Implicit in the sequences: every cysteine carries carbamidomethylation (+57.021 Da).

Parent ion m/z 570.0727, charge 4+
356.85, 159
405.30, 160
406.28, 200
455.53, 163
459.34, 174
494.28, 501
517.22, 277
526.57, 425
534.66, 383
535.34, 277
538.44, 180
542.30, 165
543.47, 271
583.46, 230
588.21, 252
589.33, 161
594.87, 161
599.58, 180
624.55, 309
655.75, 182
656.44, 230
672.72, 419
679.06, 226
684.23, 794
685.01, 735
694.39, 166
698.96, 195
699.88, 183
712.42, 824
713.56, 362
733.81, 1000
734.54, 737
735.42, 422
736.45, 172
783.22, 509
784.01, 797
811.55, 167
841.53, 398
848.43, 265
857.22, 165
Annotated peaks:
ion	m/z
y(6)^2	356.85
b(7)^2 or y(7)^2	406.28
y(4)	494.28
b(10)^2	583.46
b(17)^3	624.55
b(12)^2	684.23
y(6)	712.42
y(6) isotope	713.56
b(13)^2 or y(13)^2	733.81
y(7) or b(7)	811.55
b(15)^2	857.22
Sequences that fit:
#1 K[Label:2H(4)]VQHQDALQISDVVM[Oxidation]ASLLR[Label:13C(6)]	very high
Modified residues: a SILAC label on K1, oxidation on M15 and a heavy SILAC label on R20 | Theoretical neutral mass: 2276.2556 Da | Intensity explained: 35% | Backbone bonds with an ion: 6 of 19 | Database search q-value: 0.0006 | From protein: Importin subunit beta-1 (KPNB1, Q14974) | Location: 594-613 | Organism: Homo sapiens

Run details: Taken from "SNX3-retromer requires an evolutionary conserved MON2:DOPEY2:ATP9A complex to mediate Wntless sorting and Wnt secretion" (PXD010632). The analysed material came from Homo sapiens. Experimental condition: strain: RPE-1; material: cell lysate; extract: GFP nanotrap immunoprecipitation; silac channels: GFP (light), GFP-SNX3 (medium), GFP-SNX12 (heavy). Protease for the digest: trypsin. These are CID spectra acquired on LTQ Orbitrap Velos. Fragment masses are of low resolution, good to about 0.5 m/z.